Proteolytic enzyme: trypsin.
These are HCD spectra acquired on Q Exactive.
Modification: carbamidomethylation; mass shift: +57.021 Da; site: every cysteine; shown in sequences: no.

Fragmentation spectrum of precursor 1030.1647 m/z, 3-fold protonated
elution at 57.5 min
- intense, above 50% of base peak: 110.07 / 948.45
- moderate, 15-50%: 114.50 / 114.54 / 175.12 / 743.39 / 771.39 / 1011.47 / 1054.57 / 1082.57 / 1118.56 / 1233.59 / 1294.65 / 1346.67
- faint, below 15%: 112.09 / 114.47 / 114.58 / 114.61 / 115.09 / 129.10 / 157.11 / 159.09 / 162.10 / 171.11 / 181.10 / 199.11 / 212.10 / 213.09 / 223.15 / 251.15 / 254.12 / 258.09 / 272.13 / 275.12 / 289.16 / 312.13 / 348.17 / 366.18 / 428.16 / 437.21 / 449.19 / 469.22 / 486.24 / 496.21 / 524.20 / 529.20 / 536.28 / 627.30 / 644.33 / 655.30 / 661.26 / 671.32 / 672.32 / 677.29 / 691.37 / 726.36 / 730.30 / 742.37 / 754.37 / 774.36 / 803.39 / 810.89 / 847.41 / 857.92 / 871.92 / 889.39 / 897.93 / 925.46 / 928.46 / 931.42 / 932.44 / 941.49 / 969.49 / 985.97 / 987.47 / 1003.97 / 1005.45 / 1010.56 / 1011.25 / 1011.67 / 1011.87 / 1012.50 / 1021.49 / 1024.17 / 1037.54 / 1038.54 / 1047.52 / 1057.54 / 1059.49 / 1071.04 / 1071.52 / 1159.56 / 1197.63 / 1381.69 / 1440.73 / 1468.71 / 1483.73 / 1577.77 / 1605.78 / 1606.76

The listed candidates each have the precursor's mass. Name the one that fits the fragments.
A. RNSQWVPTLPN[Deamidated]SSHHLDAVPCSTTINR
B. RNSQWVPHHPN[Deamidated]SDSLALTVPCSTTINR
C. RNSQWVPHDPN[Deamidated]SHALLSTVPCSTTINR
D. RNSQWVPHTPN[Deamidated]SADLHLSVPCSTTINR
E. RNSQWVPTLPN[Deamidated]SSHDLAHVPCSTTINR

Select A (RNSQWVPTLPN[Deamidated]SSHHLDAVPCSTTINR). Matched fragment ions of the b and y series: 29 for A, 12 for B, 11 for C, 11 for D and 23 for E.

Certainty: secure
Peak annotations: immonium H = 110.07; immonium R-NH3 = 112.09; y1-H2O = 157.11; immonium W = 159.09; AV internal = 171.11; y1 = 175.12; PT-H2O internal = 181.10; PT internal = 199.11; PN[Deamidated] internal = 213.09; HL-CO internal = 223.15; HL internal = 251.15; b2-NH3 = 254.12; PC internal = 258.09; y2-NH3 = 272.13; HH internal = 275.12; y2 = 289.16; SSH internal = 312.13; HLD internal = 366.18; HLDA internal = 437.21; SSHH internal = 449.19; b4-NH3 = 469.22; b4 = 486.24; a5 = 644.33; b5-NH3 = 655.30; PN[Deamidated]SSHH internal = 661.26; b5 = 672.32; y6 = 691.37; y13 2+ = 742.37; a6 = 743.39; b6-NH3 = 754.37; b6 = 771.39; b14 2+ = 803.39; y14 2+ = 810.89; b15 2+ = 871.92; y16 2+ = 897.93; b16 2+ = 928.46; y8-NH3 = 931.42; a8 = 941.49; y8 = 948.45; b8 = 969.49; b17 2+ = 985.97; y18 2+ = 1003.97; b18-H2O 2+ = 1012.50; b18 2+ = 1021.49; precursor-H2O 3+ = 1024.17; y9 = 1047.52; a9 = 1054.57; b19 2+ = 1071.04; b9 = 1082.57; y10 = 1118.56; y21 2+ = 1159.56; y11 = 1233.59; b11 = 1294.65; y12 = 1346.67; b12 = 1381.69; a13 = 1440.73; b13 = 1468.71; y13 = 1483.73; b14 = 1605.78